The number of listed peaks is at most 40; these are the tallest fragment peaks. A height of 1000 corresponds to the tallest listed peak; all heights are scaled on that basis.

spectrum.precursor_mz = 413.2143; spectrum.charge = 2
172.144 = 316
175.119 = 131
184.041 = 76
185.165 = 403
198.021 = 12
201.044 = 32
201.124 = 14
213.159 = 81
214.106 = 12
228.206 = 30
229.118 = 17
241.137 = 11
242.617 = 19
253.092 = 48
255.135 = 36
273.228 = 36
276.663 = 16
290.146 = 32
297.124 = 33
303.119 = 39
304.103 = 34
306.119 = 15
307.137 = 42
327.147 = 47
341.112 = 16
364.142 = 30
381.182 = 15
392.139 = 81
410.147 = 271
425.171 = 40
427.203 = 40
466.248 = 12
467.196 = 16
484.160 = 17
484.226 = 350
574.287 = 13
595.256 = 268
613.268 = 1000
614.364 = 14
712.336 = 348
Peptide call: LVEGHDR
ID confidence: almost certain, 99%
Precursor mass error: -0.0 ppm; Bond coverage: 6 of 6; Measured neutral mass: 824.414 Da; Cleavage: one end was not made by the enzyme
Ion assignments: y1 +R at 175.119, y2 +D at 290.146, y3 +H at 427.203, y4 +G at 484.226, y4++ at 242.617, y5 +E at 613.268, y5++ at 307.137, y6 +V at 712.336, b2 +LV at 213.159, y4-NH3 at 467.196, y5-H2O at 595.256, a2 at 185.165, VE-CO internal at 201.124, VE internal at 229.118, HD internal at 253.092

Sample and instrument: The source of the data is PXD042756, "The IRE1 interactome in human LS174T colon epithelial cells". Organism(s): Homo sapiens. For digestion, trypsin was used. These spectra were measured on Q Exactive. Fragment m/z values are singly charged equivalents where a charge could be assigned, and as recorded otherwise.